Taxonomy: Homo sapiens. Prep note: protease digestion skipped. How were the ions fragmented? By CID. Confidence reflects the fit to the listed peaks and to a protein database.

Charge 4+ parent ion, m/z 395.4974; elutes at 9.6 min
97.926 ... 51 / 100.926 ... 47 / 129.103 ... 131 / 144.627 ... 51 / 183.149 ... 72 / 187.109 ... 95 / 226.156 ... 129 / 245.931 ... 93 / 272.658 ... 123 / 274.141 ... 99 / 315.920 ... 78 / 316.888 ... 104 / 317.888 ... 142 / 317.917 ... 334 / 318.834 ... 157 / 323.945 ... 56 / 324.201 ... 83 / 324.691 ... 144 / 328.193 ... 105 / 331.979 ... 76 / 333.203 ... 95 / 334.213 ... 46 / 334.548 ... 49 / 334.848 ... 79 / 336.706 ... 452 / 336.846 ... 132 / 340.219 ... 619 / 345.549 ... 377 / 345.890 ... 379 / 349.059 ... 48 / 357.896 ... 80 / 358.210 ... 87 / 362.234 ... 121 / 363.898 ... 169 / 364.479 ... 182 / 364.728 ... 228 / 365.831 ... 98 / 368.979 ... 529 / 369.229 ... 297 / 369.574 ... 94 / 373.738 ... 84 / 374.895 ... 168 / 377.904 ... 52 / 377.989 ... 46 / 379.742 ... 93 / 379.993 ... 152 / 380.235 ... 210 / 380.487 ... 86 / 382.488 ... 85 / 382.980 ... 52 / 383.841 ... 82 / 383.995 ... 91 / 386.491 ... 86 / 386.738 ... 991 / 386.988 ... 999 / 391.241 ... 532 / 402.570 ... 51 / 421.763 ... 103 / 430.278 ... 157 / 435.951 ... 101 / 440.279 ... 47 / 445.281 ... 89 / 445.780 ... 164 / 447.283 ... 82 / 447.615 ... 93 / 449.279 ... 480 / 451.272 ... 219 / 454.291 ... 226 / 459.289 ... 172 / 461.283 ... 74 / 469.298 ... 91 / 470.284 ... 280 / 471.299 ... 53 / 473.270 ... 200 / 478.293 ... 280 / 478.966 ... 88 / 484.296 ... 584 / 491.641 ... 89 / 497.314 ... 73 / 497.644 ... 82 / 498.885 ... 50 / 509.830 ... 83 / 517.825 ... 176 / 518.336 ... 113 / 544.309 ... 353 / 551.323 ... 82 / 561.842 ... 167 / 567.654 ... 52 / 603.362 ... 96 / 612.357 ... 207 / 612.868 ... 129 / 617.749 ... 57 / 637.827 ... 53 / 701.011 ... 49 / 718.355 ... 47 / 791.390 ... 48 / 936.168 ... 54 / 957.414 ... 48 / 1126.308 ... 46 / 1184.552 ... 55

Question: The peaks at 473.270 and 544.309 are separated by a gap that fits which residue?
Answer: The two peaks differ by 71.039; this matches alanine (A), residue mass 71.037.

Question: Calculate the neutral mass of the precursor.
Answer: From (m/z − 1.00728) × 4 we get 1577.960 Da.

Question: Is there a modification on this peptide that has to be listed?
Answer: Nope.

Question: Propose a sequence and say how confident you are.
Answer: KVKTPQPKKAAKSPA
Reliability: high, 99%

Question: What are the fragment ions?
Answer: 187.109 (y2), 274.141 (y3), 473.270 (y5), 544.309 (y6), 272.658 (y6++), 336.706 (y7++), 449.279 (y9++), 561.842 (y11++), 374.895 (y11+++), 612.357 (y12++), 451.272 (y13+++), 484.296 (y14+++), 454.291 (b8++), 518.336 (b9++), 345.890 (b9+++), 369.574 (b10+++), 435.951 (b12+++), 497.314 (b14+++), 328.193 (y7-NH3++), 603.362 (y12-H2O++), 440.279 (b4-NH3), 333.203 (b6-NH3++), 445.281 (b8-H2O++), 445.780 (b8-NH3++), 509.830 (b9-NH3++), 391.241 (precursor-NH3++++), 358.210 (internal-AAKS), 497.644 (b14+++ isotope)

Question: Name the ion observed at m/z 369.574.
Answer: The peak at m/z 369.574 belongs to b10+++, i.e. the first 10 residues (KVKTPQPKKA), charge 3+.

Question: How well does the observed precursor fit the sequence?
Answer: The error is -0.8 ppm, given a calculated m/z of 395.4977.

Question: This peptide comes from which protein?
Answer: Histone H1.3 (H1-3, P16402), residues 177 to 191.